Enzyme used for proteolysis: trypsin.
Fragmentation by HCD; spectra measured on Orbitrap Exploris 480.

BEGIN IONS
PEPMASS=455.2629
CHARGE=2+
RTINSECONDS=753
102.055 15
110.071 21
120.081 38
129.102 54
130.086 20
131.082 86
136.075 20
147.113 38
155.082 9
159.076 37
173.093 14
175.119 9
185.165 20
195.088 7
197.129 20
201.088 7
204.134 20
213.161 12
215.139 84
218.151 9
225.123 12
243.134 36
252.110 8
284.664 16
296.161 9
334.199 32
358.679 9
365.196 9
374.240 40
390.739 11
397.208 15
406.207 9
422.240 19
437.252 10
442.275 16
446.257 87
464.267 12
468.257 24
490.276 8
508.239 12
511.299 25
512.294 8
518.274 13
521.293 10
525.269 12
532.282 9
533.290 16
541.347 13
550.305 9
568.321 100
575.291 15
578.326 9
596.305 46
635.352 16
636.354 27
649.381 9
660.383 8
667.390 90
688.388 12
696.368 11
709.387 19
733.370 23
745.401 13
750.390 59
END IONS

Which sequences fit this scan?
1. ELVGHGLGK, probability 0.99

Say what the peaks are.
102.055: a1; 110.071: imm. H; 129.102: y1-H2O; 130.086: y1-NH3; 147.113: y1; 185.165: int. LV-CO; 195.088: int. GH; 204.134: y2; 213.161: int. LV; 215.139: a2; 225.123: b2-H2O; 243.134: b2; 252.110: int. GHG; 284.664: y6++; 334.199: y7++; 365.196: int. GHGL; 374.240: y4; 390.739: y8++; 446.257: parent-H2O++; 511.299: y5; 518.274: b5-H2O; 568.321: y6; 575.291: b6-H2O; 667.390: y7; 745.401: b8-H2O

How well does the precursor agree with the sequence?
Since the calculated m/z is 455.2613, the error works out to +3.6 ppm.

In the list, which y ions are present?
y1, y2, y4, y5, y6, y7 and y8.